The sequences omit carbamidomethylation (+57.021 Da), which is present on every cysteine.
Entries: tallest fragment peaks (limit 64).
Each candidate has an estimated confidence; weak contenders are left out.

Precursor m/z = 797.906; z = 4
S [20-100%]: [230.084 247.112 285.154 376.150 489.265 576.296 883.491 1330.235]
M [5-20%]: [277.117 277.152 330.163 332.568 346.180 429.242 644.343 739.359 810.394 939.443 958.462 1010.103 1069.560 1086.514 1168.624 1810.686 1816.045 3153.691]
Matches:
1. VM[+15.9949]VANLPYDLTEEKLKELFEAYSPSSAK, probability 0.90
Formula: C144H226N32O47S; Backbone bonds with an ion: 9 of 27; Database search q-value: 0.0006; Protein match: RRM domain-containing protein (BJF96_g2511, A0A2J8FCL4); Residues: 236-263; Protein's organism: Verticillium dahliae; Residues the ladder does not order: V1-M2, A4-L6, P7-L18, P24-K28
Identified fragments:
m/z 247.112: b2+
m/z 285.154: int(VAN)
m/z 489.265: y5+
m/z 376.150: int(PYD)
m/z 576.296: y6+
m/z 1086.514: y10+
m/z 346.180: b3+
m/z 810.394: y8+
m/z 939.443: y9+
m/z 644.343: b6+
m/z 739.359: y7+
m/z 330.163: int(DLT)

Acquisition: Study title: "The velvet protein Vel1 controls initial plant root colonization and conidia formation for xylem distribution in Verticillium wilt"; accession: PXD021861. The sample under study is from Verticillium dahliae JR2. Sample conditions: strain: JR2; material: mycelium; medium: potato dextrose medium; time: 72 h growth; extract: GFP-Trap affinity pull-down. Digestion of the proteins employed trypsin. Tandem mass spectra were obtained on Q Exactive HF. Processing: isotope clusters collapsed and converted to charge 1; other peaks left as measured.